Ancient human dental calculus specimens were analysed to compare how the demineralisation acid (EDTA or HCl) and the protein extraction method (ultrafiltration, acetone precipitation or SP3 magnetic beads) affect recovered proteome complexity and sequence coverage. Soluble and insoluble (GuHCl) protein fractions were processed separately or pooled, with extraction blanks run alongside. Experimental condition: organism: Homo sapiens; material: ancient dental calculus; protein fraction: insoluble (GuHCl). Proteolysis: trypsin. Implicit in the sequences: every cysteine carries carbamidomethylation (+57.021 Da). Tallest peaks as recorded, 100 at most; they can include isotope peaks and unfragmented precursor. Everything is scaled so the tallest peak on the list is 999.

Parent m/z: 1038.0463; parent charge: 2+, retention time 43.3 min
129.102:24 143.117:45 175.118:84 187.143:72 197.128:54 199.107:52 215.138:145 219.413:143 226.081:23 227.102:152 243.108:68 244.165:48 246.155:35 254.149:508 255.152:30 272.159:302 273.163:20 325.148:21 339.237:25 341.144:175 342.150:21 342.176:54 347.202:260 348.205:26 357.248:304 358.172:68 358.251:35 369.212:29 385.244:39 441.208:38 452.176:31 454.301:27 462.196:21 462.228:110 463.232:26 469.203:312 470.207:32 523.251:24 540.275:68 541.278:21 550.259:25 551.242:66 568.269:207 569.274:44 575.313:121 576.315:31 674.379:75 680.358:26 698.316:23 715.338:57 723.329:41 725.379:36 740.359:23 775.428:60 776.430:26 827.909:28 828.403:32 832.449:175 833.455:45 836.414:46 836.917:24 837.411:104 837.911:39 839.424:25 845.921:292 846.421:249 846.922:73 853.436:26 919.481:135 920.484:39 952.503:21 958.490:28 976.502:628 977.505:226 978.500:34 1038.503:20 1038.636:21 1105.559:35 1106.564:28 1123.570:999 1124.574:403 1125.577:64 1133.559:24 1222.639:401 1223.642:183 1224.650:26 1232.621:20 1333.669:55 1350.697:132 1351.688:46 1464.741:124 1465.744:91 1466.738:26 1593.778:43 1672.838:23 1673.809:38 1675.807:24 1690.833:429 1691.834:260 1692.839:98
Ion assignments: 175.118 y1 | 187.143 a2 | 197.128 b2-H2O | 199.107 PE-CO internal | 215.138 b2 | 227.102 PE internal | 243.108 NQ internal | 244.165 a3 | 246.155 y2 | 254.149 b3-H2O | 255.152 b3-H2O 13C | 272.159 b3 | 273.163 b3 13C | 341.144 PEN internal | 342.150 PEN internal 13C | 342.176 NQV internal | 347.202 y3 | 348.205 y3 13C | 357.248 a4 | 358.251 a4 13C | 369.212 TGLP internal | 385.244 b4 | 462.228 y4 | 463.232 y4 13C | 469.203 PENQ internal | 470.207 PENQ internal 13C | 568.269 PENQV internal | 569.274 PENQV internal 13C | 575.313 y5 | 576.315 y5 13C | 674.379 y6 | 715.338 PENQVF internal | 725.379 b7 | 775.428 y7 | 776.430 y7 13C | 832.449 y8 | 833.455 y8 13C | 836.414 b8-NH3 | 837.411 y16-NH3++ | 837.911 y16-NH3++ 13C | 845.921 y16++ | 846.421 y16++ 13C | 846.922 y16++ 13C2 | 853.436 b8 | 919.481 y9 | 920.484 y9 13C | 952.503 b9 | 958.490 y10-H2O | 976.502 y10 | 977.505 y10 13C | 978.500 y10 13C2 | 1105.559 y11-H2O | 1106.564 y11-H2O 13C | 1123.570 y11 | 1124.574 y11 13C | 1125.577 y11 13C2 | 1222.639 y12 | 1223.642 y12 13C | 1224.650 y12 13C2 | 1333.669 y13-NH3 | 1350.697 y13 | 1464.741 y14 | 1465.744 y14 13C | 1466.738 y14 13C2 | 1593.778 y15 | 1673.809 y16-NH3 | 1690.833 y16 | 1691.834 y16 13C | 1692.839 y16 13C2
Suggested sequence: ITGLPENQVFGSGTVLDTAR 99%
Monoisotopic mass: 2074.0695 Da | Share of listed intensity explained: 90% | Backbone bonds with an ion: 18 of 19 | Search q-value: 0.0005 | Neutral mass: 2074.078 Da